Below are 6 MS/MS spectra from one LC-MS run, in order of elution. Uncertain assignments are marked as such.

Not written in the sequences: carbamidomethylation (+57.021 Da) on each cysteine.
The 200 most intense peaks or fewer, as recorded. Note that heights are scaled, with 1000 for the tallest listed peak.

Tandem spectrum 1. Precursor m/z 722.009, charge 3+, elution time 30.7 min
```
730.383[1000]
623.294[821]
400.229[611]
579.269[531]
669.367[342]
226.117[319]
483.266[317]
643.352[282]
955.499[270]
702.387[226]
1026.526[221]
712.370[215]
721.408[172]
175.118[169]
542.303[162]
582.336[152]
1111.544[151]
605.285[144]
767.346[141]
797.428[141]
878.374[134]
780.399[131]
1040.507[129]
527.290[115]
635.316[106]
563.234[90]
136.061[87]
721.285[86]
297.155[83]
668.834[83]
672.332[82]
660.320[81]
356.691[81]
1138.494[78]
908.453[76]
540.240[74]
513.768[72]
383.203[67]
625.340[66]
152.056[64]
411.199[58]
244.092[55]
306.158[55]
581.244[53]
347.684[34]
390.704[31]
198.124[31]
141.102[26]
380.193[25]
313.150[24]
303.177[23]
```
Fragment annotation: 175.118 y1 +R, 303.177 y2 +Q, 400.229 y3 +P, 581.244 y4 +T(ph), 767.346 y6 +SV, 1138.494 y9 +NEQ, 542.303 b5, 643.352 b6 +T, 730.383 b7 +S, 955.499 b9 +PQ, 1026.526 b10 +A, 513.768 b10(2+), 635.316 b12(2+) +NE, 383.203 y3-NH3, 483.266 y4-H3PO4, 563.234 y4-H2O, 582.336 y5-H3PO4, 669.367 y6-H3PO4, 797.428 y7-H3PO4, 878.374 y7-NH3, 1040.507 y9-H3PO4, 1111.544 y10-H3PO4, 668.834 y12-H3PO4(2+), 625.340 b6-H2O, 712.370 b7-H2O, 356.691 b7-H2O(2+), 702.387 a7, 198.124 int. PQ-CO, 226.117 int. PQ, 244.092 int. NE, 297.155 int. PQA, 313.150 int. SPQ, 411.199 int. PQAN, 540.240 int. PQANE
Candidates, best first:
1. RQGSITSPQANEQSVT(ph)PQR	near certain, 99%
Explained intensity: 70%

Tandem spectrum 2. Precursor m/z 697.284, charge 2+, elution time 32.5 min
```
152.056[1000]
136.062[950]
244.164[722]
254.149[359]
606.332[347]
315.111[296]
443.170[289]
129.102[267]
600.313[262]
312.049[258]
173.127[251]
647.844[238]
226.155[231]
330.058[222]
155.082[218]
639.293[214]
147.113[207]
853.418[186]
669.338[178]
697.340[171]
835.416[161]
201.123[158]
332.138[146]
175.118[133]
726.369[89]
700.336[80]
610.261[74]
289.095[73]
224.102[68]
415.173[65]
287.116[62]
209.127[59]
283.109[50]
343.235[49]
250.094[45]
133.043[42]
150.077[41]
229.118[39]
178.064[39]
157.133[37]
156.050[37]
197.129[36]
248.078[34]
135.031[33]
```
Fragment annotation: 147.113 y1 +K, 244.164 y2 +P, 343.235 y3 +V, 600.313 y5 +PC, 155.082 b2 +PG, 315.111 b3 +C, 443.170 b4 +Q, 129.102 y1-H2O, 226.155 y2-H2O, 669.338 y6-H3PO4, 853.418 y8-H3PO4, 287.116 a3, 415.173 a4, 133.043 immonium C(cam)
Candidates, best first:
1. PGCQPSS(ph)PCVPK	very likely, 90%
2. PGCQPS(ph)SPCVPK	long shot, 10%
The site of the modification is ambiguous.
Explained intensity: 36%

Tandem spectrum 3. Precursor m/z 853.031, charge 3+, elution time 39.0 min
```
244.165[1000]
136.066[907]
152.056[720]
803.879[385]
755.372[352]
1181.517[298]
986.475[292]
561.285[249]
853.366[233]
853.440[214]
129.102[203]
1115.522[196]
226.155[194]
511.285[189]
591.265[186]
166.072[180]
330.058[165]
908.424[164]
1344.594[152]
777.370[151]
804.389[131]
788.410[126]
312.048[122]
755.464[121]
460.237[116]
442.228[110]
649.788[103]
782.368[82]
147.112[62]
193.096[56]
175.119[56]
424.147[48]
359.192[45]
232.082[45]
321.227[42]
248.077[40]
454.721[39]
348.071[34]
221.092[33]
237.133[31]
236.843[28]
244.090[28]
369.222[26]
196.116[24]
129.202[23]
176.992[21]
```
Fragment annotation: 147.112 y1 +K, 244.165 y2 +P, 359.192 y3 +D, 460.237 y4 +T, 561.285 y5 +T, 788.410 y7 +NL, 226.155 b2 +KP, 908.424 b8, 454.721 b8(2+), 129.102 y1-H2O, 442.228 y4-H2O, 986.475 y9-H2O, 1115.522 y10-H2O, 321.227 b3-H2O
Candidates, best first:
1. KPLHADMDT(ph)N(deam)GYETDNLTTDPK	likely, 80%
2. KPLHADMDTNGYET(ph)DNLTTDPK with an M+1 precursor	long shot, 10%

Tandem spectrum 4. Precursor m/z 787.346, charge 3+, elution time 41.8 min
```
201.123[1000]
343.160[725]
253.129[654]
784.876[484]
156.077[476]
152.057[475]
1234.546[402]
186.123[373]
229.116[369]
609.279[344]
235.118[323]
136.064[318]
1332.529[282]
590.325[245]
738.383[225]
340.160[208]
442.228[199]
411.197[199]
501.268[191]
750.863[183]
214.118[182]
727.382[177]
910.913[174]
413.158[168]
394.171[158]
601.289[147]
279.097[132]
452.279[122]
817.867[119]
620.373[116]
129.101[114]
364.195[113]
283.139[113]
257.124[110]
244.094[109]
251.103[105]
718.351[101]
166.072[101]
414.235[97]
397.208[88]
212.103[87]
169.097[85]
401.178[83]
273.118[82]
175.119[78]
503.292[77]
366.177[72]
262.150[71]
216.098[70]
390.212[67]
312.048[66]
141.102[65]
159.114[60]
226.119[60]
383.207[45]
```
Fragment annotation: 156.077 y1 +H, 253.129 y2 +P, 413.158 y3 +C, 609.279 y5 +PV, 1332.529 y11, 229.116 b2 +DI, 343.160 b3 +N, 442.228 b4 +V, 235.118 y2-H2O, 1234.546 y11-H3PO4, 817.867 y15-H3PO4(2+), 910.913 y17-H3PO4(2+), 201.123 a2, 414.235 a4, 186.123 int. NV-CO, 214.118 int. NV, 216.098 int. SQ, 226.119 int. QP, 257.124 int. QQ, 273.118 int. GSQ, 401.178 int. GSQQ
Candidates, best first:
1. DINVSVGSQQPDTKDS(ph)PVCPH	very likely, 85%
2. DINVSVGSQQPDT(ph)KDSPVCPH	long shot, 5%
The site of the modification is ambiguous.
Explained intensity: 56%

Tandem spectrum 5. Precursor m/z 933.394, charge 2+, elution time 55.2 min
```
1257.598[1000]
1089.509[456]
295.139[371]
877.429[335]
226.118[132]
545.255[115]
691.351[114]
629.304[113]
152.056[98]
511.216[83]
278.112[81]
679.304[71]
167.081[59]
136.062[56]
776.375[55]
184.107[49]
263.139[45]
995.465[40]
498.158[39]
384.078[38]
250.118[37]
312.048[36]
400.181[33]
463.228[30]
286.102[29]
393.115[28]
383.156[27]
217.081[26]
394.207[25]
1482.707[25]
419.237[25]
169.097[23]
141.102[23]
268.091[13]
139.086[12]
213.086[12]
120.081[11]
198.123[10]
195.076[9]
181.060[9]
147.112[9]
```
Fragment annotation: 263.139 y2 +PF, 419.237 y3 +R, 691.351 y6 +GSQ, 877.429 y7 +W, 1089.509 y9 +PD, 545.255 y9(2+), 1257.598 y11 +PA, 629.304 y11(2+), 1482.707 y13 +PQ, 217.081 b2 +SE, 384.078 b3 +S(ph), 776.375 y14-H3PO4(2+), 286.102 b3-H3PO4, 383.156 b4-H3PO4, 511.216 b5-H3PO4, 679.304 b7-H3PO4, 141.102 int. PA-CO, 169.097 int. PA, 198.123 int. PQ-CO, 213.086 int. PD, 226.118 int. PQ, 393.115 int. S(ph)PQ, 394.207 int. PQPA, 120.081 immonium F
Candidates, best first:
1. SES(ph)PQPAPDWGSQRPF	near certain, 99%
Explained intensity: 74%

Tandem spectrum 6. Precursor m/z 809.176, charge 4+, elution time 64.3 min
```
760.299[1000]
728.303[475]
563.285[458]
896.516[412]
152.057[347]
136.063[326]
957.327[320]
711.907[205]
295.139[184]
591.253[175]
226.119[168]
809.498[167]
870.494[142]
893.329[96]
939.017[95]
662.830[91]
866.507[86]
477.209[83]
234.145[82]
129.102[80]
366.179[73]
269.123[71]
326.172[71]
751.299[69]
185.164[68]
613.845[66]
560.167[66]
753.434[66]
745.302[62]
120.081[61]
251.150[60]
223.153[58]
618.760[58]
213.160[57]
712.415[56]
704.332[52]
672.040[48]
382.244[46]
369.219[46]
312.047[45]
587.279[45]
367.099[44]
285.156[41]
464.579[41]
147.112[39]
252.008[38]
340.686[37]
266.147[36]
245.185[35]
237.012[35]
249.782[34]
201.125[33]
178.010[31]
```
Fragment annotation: 245.185 y2 +IL, 382.244 y3 +H, 866.507 y8, 870.494 y16(2+), 939.017 y17(2+) +H, 367.099 b3 +QAS(ph), 269.123 b3-H3PO4, 366.179 b4-H3PO4
Candidates, best first:
1. QAS(ph)PQNLGTPGLLHPQTSPLLHSLVGQHIL	toss-up, 55%

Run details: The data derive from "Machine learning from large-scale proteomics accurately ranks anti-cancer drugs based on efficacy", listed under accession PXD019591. The sample is from Homo sapiens. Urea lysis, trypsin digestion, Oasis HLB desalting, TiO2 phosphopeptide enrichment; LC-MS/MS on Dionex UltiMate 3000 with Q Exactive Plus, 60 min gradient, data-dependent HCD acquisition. Sample details: material: cancer cell line. The enzyme used for digestion was trypsin. The experiment used Q Exactive Plus as its mass spectrometer.